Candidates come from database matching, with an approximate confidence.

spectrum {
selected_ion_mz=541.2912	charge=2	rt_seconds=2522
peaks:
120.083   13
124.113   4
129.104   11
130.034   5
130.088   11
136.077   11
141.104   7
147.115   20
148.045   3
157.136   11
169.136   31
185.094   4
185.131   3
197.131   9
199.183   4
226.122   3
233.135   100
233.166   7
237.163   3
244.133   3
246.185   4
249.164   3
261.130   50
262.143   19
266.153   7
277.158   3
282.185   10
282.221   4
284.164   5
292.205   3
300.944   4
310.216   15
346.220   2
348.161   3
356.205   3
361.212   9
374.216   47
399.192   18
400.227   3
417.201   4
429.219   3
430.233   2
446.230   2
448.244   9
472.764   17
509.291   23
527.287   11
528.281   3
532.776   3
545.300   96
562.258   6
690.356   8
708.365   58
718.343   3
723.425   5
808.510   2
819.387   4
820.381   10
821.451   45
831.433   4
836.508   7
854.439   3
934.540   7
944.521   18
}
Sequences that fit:
1. M[+15.9949]LLYPSVDK - high, 99%
Modified residues: oxidation on M1
Theoretical neutral mass: 1080.5525 Da
Mass error: +14.1 ppm
Source protein: DNA-directed RNA polymerase subunit omega (rpoZ, A0AB35FXF4)
Order taken from the database: none
Matched peaks: a2 (233.135) | y5 (545.300) | y6 (708.365) | b2 (261.130) | b3 (374.216) | y7 (821.451) | precursor-CH4SO++ (509.291) | y1 (147.115) | y2 (262.143) | internal-PSVD (399.192) | b3-CH4SO (310.216) | y1-H2O (129.104) | imm(Y) (136.077) | y1-NH3 (130.088) | y5-H2O (527.287) | b2-CH4SO (197.131) | y4 (448.244) | y3 (361.212) | y6-H2O (690.356) | internal-PSV-H2O (266.153) | y8 (934.540) | internal-PSV (284.164) | internal-PS (185.094) | internal-LY-CO (249.164) | internal-YPS (348.161) | y2-H2O (244.133) | b3-H2O (356.205) | precursor-NH3++ (532.776) | internal-LY (277.158) | y4-H2O (430.233) | a3 (346.220)

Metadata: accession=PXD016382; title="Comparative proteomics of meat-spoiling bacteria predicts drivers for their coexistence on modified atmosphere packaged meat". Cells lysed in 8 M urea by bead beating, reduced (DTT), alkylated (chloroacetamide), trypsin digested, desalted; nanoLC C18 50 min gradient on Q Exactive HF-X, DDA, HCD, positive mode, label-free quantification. Protein cleavage by trypsin. Mass spectrometer: Q Exactive HF-X. Fragmentation method: HCD.